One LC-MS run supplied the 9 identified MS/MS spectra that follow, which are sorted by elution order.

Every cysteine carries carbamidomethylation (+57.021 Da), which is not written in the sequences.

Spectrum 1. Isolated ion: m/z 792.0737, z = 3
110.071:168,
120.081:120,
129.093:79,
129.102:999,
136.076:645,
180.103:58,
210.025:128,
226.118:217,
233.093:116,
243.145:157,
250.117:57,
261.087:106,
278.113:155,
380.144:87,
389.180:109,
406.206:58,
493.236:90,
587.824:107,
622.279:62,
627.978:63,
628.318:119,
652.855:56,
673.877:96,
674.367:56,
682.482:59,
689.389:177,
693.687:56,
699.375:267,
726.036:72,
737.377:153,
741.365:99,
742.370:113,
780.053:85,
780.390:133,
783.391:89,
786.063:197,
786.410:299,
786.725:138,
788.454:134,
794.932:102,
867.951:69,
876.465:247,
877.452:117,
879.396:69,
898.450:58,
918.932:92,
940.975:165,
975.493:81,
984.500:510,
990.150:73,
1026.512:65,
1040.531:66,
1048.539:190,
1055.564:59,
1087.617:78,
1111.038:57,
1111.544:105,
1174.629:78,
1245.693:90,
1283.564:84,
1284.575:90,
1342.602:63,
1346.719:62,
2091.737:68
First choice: YNKSEYIETASGNKVSRQSVL selected as M+1 - confident
Elemental formula: C102H165N29O36; Bonds covered: 12 of 20; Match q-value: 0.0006; Measured neutral mass: 2373.199 Da (M+1 peak)
Identified fragments: Y immonium (136.076); y18 2+ (984.500); y15-NH3 2+ (786.410); y16 2+ (876.465); p-NH3 3+ (786.063); y19 2+ (1048.539); y6 (689.389); y17 2+ (940.975); internal NK (243.145); b2 (278.113); y20 3+ (737.377); y7 (788.454); b3-NH3 (389.180); y11 2+ (587.824); b2-NH3 (261.087); y15 2+ (794.932); y13 2+ (673.877); y12 (1245.693); b4 (493.236); internal SEY (380.144); y18-H2O 2+ (975.493); y10 (1087.617); y11 (1174.629); y16-NH3 2+ (867.951); b5 (622.279); y13 (1346.719); b3 (406.206); a2 (250.117)

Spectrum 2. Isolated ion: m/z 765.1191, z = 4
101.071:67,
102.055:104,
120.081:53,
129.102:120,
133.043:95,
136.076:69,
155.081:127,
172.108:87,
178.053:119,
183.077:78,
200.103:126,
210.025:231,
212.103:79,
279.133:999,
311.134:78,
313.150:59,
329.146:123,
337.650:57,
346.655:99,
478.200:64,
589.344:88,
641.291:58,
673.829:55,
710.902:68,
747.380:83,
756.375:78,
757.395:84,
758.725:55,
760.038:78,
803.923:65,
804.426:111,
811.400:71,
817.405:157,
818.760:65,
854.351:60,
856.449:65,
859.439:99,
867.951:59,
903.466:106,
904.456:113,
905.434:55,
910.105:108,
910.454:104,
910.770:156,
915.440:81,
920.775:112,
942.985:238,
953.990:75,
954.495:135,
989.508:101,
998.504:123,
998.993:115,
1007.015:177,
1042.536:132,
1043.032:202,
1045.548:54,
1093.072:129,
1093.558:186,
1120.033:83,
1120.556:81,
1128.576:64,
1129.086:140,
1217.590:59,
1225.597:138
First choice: QAEPNTCATAQGEGNIKKNRHPDFLPY selected as M+1 - probable; QAEPN[Deamidated]TCATAQGEGNIKKNRHPDFLPY - unlikely
The 1 Da shift has two readings: isotope or deamidation.
Elemental formula: C131H202N40O43S; Bonds covered: 9 of 26; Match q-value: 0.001; Measured neutral mass: 3056.447 Da (M+1 peak)
Identified fragments (best match): y2 (279.133); y16 2+ (942.985); y18 2+ 13C (1043.032); y17 2+ (1007.015); y20 2+ 13C (1129.086); y18 2+ (1042.536); y19 2+ (1093.072); b2 (200.103); b3 (329.146); y17-NH3 2+ (998.504); y24 3+ (910.105); E immonium (102.055); C(cam) immonium (133.043); a2 (172.108); b3-H2O (311.134); b2-NH3 (183.077); Y immonium (136.076); a1 (101.071); y20 2+ (1128.576); b8-H2O (854.351); internal PNT (313.150); b6 (641.291); F immonium (120.081)

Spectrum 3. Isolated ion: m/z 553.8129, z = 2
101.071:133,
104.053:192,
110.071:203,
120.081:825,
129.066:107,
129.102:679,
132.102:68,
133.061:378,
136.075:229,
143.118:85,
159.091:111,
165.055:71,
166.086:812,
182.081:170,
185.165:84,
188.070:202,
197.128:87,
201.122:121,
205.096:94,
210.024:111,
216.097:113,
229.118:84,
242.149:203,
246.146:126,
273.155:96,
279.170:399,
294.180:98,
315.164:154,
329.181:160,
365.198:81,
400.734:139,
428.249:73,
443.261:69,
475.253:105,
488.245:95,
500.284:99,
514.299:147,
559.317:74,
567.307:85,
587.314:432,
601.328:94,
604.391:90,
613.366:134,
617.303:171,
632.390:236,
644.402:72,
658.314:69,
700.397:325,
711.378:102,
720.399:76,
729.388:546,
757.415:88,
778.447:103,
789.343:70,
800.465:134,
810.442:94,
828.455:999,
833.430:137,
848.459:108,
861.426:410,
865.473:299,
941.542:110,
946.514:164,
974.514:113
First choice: AGISGKSQVLF - confident
Elemental formula: C50H83N13O15; Precursor mass error: -1.7 ppm; Bonds covered: 8 of 10; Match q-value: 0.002; Measured neutral mass: 1105.611 Da
Identified fragments: b9 (828.455); F immonium (120.081); y1 (166.086); b8 (729.388); y2 (279.170); y8 (865.473); b3 (242.149); b4 (329.181); internal SQV (315.164); b6 (514.299); a9 (800.465); a2 (101.071); internal IS (201.122); internal SQ (216.097); b10 (941.542); y8-NH3 (848.459); b2 (129.066); y7 (778.447); b8-H2O (711.378); internal SGK (273.155); b7 (601.328); b9-H2O (810.442); b8 2+ (365.198); internal SQVL (428.249); internal KSQV (443.261)

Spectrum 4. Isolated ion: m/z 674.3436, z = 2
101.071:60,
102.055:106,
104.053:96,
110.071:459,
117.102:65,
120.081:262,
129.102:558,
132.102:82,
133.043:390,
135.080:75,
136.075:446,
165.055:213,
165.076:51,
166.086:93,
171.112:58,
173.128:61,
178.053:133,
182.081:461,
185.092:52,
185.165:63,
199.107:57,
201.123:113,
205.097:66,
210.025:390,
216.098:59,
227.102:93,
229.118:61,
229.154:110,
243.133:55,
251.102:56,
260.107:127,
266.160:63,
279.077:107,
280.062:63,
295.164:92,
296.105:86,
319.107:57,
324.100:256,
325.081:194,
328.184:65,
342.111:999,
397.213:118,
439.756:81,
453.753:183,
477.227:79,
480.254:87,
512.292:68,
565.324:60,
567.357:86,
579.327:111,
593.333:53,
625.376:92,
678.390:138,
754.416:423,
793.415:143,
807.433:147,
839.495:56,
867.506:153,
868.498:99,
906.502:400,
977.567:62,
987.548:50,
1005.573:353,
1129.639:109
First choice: HKDVVVDLVCY selected as M+1 - confident
Elemental formula: C60H95N15O18S; Bonds covered: 8 of 10; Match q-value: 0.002; Measured neutral mass: 1346.673 Da (M+1 peak)
Identified fragments: y2 (342.111); y1 (182.081); H immonium (110.071); Y immonium (136.075); b8 (906.502); C(cam) immonium (133.043); b9 (1005.573); y2-H2O (324.100); b8 2+ (453.753); b7 (793.415); b6 (678.390); b7 2+ (397.213); b5 (579.327); b4 (480.254); internal VDL (328.184); b2 (266.160); b9-H2O (987.548)

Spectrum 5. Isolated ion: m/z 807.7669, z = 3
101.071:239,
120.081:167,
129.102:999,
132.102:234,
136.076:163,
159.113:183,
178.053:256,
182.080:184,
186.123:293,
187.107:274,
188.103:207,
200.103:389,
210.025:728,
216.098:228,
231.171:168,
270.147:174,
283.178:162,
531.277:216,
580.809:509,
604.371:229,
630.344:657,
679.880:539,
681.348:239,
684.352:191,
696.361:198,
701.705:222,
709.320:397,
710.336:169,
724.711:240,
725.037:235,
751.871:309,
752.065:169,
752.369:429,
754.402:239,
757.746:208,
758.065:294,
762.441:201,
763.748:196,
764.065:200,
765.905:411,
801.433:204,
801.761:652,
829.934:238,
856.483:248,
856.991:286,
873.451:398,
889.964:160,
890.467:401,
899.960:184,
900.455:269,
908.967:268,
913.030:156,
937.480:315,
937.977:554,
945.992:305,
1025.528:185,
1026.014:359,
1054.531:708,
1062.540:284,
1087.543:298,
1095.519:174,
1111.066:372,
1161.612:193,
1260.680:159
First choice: NTQDHLPRVVVVGDQSAGKTSVL selected as M+1 - confident
Elemental formula: C103H174N32O35; Bonds covered: 14 of 22; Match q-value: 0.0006; Measured neutral mass: 2420.279 Da (M+1 peak)
Identified fragments: b11 2+ (630.344); p-NH3 3+ (801.761); b18 2+ 13C (937.977); b12 2+ (679.880); b10 2+ (580.809); b14 2+ (765.905); b16 2+ (873.451); b6 (709.320); b18 2+ (937.480); y17 2+ 13C (856.991); y11 (1062.540); b17-NH3 2+ (900.455); b17 2+ (908.967); y17 2+ (856.483); Q immonium (101.071); b15 2+ (829.934); y1 (132.102); y6 (604.371); b2 (216.098); b9 2+ (531.277); a2 (188.103); p-H2O 3+ (801.433); y8 (762.441); y12 (1161.612); b17-H2O 2+ (899.960); y2 (231.171); y13 (1260.680); y18 2+ (913.030)

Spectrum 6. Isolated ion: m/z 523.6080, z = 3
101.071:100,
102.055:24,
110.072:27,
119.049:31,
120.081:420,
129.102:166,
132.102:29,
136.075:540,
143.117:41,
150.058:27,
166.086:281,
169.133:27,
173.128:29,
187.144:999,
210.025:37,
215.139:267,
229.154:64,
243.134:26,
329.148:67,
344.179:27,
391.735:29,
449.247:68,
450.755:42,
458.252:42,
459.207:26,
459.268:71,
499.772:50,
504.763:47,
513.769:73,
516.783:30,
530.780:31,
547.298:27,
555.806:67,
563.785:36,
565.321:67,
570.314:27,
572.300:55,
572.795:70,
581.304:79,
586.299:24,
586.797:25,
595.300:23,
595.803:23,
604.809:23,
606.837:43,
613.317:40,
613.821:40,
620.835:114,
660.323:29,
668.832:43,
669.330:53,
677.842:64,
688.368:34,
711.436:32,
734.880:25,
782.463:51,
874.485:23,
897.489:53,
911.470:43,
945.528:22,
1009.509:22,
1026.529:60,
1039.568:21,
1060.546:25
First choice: TLEN[Deamidated]AKARLNQYF - confident
Elemental formula: C70H109N19O22; Precursor mass error: +1.7 ppm; Bonds covered: 7 of 12; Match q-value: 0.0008; Measured neutral mass: 1567.802 Da
Identified fragments: a2 (187.144); Y immonium (136.075); F immonium (120.081); y1 (166.086); b2 (215.139); b11 2+ (620.835); Q immonium (101.071); y9 2+ (555.806); y2 (329.148); y11 2+ (677.842); y11-NH3 2+ (669.330); y11-H2O 2+ (668.832); y7 (911.470); y10 2+ 13C (613.821); y10 2+ (613.317); y9-NH3 2+ (547.298); b3 (344.179); b4 (459.207); internal LE (243.134); E immonium (102.055); y10-NH3 2+ (604.809); y8 (1039.568)

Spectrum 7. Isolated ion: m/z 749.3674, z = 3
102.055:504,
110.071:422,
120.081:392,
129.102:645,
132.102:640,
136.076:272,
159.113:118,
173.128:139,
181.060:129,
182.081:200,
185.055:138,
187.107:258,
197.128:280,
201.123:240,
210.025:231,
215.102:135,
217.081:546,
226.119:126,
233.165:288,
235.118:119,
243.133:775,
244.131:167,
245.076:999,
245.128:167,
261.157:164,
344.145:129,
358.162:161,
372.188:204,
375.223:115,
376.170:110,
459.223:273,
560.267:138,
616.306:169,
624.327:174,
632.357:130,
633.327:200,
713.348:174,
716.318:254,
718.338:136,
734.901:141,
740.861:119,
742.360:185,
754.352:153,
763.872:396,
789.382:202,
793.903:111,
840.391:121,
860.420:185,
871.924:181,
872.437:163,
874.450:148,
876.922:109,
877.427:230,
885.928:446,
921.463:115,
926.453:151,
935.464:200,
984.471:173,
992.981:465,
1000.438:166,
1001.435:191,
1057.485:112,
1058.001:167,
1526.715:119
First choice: VSGQKSMAASGNLGHTPFVDEL selected as M+1 - confident
Elemental formula: C96H153N27O33S; Bonds covered: 12 of 21; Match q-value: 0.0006; Measured neutral mass: 2245.080 Da (M+1 peak)
Identified fragments: internal DE (245.076); y2-H2O (243.133); y1 (132.102); internal DE-CO (217.081); E immonium (102.055); b20 2+ (992.981); b18 2+ (885.928); H immonium (110.071); b16 2+ (763.872); F immonium (120.081); internal PFVD (459.223); b2 (187.107); b18-NH3 2+ (877.427); b4 (372.188); b8 (789.382); b19 2+ (935.464); b9 (860.420); b15 2+ (713.348); b20-NH3 2+ (984.471); b13 2+ (616.306); b3 (244.131); internal PF (245.128); y3-H2O (358.162); b19-H2O 2+ (926.453); internal VD (215.102); internal VDE (344.145); b3-H2O (226.119); b16 (1526.715); a2 (159.113); b21 2+ (1057.485); y3 (376.170); b18-H2O 2+ (876.922)

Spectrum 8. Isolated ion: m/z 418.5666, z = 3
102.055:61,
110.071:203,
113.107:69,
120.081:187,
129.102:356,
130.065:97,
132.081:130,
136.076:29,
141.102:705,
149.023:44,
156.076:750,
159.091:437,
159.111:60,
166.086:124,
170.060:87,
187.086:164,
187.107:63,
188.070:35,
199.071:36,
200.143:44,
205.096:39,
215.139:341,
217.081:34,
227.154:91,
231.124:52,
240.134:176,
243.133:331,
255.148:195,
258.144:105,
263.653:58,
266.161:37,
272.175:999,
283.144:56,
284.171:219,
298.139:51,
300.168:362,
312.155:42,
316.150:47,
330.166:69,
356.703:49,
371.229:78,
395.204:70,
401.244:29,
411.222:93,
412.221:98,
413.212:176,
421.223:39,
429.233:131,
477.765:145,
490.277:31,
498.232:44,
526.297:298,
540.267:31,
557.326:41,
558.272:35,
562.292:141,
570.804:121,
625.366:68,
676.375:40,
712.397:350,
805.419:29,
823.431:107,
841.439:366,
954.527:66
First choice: IWIESVIEKH - confident
Elemental formula: C59H92N14O16; Precursor mass error: -2.9 ppm; Bonds covered: 9 of 9; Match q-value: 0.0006; Measured neutral mass: 1252.678 Da
Identified fragments: a2 (272.175); y1 (156.076); W immonium (159.091); y7 (841.439); b2 (300.168); y6 (712.397); internal IE-CO (215.139); internal IE (243.133); y4 (526.297); y2 (284.171); H immonium (110.071); y3 (413.212); internal EK-H2O (240.134); y8 2+ (477.765); y9-NH3 2+ (562.292); internal IESV (429.233); y9 2+ (570.804); y7-H2O (823.431); internal EK (258.144); y7-H2O 2+ (412.221); internal IEK (371.229); y3-H2O (395.204); internal IES (330.166); y5 (625.366); y8 (954.527); internal SV (187.107); E immonium (102.055); internal SV-CO (159.111); y4 2+ (263.653); internal ESV-H2O (298.139); y6 2+ (356.703); internal ESV (316.150); internal IES-H2O (312.155); y7 2+ (421.223); y2-H2O (266.161); internal ES-H2O (199.071); internal ES (217.081)

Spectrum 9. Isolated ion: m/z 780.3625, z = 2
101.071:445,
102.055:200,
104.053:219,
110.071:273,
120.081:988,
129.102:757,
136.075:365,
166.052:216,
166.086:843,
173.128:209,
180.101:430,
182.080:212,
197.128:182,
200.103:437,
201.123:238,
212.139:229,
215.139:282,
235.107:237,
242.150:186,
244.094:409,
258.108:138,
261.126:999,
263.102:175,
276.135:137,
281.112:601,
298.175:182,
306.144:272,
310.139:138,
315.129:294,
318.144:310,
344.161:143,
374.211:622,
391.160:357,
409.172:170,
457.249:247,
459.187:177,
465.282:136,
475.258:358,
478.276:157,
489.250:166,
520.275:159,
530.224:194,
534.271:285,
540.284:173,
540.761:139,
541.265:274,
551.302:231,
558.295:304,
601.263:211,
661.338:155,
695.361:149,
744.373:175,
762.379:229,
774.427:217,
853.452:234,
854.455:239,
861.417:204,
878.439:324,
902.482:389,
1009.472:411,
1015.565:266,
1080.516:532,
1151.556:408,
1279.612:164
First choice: KFFQPTEMAAQDF - confident
Elemental formula: C72H102N16O21S; Precursor mass error: -1.4 ppm; Bonds covered: 7 of 12; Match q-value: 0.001; Measured neutral mass: 1558.710 Da
Identified fragments: F immonium (120.081); y1 (166.086); y2 (281.112); b9 (1080.516); Q immonium (101.071); b8 (1009.472); b10 (1151.556); y3-H2O (391.160); b7 (878.439); internal AQD (315.129); b4-NH3 (534.271); b4 (551.302); M immonium (104.053); internal PTEMAA (601.263); b7-NH3 (861.417); E immonium (102.055); internal PTEMA (530.224); internal PTEM (459.187); y2-H2O (263.102); y3 (409.172); b11 (1279.612); b9 2+ (540.761)

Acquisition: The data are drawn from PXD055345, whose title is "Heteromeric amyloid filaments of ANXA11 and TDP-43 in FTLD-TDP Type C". The biological source of the sample is Homo sapiens. The sample: material: prefrontal cortex, sarkosyl-insoluble filament extract; clinical group: FTLD-TDP type C; extract: sarkosyl-insoluble, chymotrypsin digest; fraction: 4. The peptides result from digestion with chymotrypsin. How were the spectra acquired? On Q Exactive Plus, using HCD.